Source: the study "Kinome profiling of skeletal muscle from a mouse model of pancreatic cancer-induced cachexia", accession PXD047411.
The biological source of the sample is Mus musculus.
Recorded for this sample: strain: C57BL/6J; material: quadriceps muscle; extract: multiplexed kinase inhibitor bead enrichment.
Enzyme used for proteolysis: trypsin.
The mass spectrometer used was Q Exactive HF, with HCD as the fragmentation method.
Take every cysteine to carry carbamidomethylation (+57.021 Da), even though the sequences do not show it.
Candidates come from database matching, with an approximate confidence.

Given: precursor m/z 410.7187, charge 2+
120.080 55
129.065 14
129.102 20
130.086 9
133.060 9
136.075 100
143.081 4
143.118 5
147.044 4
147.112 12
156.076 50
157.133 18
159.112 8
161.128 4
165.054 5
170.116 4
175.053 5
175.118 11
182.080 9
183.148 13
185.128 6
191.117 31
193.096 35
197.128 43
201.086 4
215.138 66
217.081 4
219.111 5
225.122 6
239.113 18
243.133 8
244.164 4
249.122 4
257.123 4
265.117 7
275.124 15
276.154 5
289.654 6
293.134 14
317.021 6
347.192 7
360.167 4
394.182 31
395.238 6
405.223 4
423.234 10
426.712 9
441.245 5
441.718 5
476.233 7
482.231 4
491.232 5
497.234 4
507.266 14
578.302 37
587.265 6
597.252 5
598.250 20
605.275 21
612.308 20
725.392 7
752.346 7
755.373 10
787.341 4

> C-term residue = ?
Histidine, i.e. H.

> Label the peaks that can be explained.
y1 +H 156.076, y2 +H 293.134, y3 +T 394.182, y4 +I 507.266, y5 +A 578.302, y5^2 289.654, b2 +EI 243.133, y2-18 275.124, b2-18 225.122, a2 215.138, internal AITH 423.234

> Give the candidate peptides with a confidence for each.
EIAITHH
Estimated confidence: 0.98

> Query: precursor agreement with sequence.
Calc. m/z 410.7192, error -1.3 ppm.

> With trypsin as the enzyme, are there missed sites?
Missed sites: 0.

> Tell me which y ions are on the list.
y1, y2, y3, y4 and y5.